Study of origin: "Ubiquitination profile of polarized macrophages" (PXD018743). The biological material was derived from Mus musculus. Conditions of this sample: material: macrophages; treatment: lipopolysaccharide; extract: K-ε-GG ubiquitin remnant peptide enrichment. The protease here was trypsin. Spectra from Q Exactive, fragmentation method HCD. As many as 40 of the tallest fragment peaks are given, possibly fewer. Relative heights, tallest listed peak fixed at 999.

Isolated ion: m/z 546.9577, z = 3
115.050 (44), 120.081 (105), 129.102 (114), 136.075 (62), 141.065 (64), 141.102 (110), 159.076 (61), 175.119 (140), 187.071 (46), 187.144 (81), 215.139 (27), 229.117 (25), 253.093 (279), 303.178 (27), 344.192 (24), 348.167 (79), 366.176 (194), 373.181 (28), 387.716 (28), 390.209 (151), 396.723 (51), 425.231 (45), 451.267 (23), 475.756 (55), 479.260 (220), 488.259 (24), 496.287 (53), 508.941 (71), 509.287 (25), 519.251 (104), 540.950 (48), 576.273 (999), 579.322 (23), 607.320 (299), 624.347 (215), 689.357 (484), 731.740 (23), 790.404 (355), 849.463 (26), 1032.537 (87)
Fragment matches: internal-GE-CO = 159.076, y1 = 175.119, internal-GE = 187.071, internal-TL-CO = 187.144, internal-TL = 215.139, internal-DL = 229.117, b2 = 253.093, y2 = 303.178, internal-K[GG]T = 344.192, b3-H2O = 348.167, b3 = 366.176, y3-NH3 = 373.181, y3 = 390.209, b6++ = 425.231, a4 = 451.267, b7++ = 475.756, b4 = 479.260, y4 = 519.251, p-H2O+++ = 540.950, y5 = 576.273, a5 = 579.322, b5 = 607.320, y6 = 689.357, y7 = 790.404, b6 = 849.463, y8 = 1032.537
Sequence: HDLLQK[GG]TLGESQR
Certainty: almost certain
Modifications: a diglycine remnant of ubiquitin on K6 | Molecular formula: C68H115N23O24 | Precursor mass error: +1.7 ppm | Share of listed intensity explained: 80% | Cleavages seen: 11 of 12 | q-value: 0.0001 | Protein match: SLIT-ROBO Rho GTPase-activating protein 2 (Srgap2, Q91Z67) | Protein's organism: Mus musculus | Observed mass: 1637.851 Da